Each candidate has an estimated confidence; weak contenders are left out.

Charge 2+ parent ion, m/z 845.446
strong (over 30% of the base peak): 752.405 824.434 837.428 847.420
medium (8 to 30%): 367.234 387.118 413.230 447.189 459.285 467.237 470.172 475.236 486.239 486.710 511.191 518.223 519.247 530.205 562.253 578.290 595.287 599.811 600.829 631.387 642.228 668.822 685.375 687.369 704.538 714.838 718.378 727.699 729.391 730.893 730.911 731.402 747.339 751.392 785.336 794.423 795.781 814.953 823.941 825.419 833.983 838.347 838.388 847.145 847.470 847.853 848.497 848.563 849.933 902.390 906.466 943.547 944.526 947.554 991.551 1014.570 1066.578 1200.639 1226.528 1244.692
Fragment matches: no ion series assigned
Interpretation: not identified
Measured neutral mass: 1688.877 Da

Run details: Recorded for this sample: organism: Macaca fascicularis; material: sperm. Proteolytic enzyme: trypsin. Measurements were performed with timsTOF Pro as the instrument.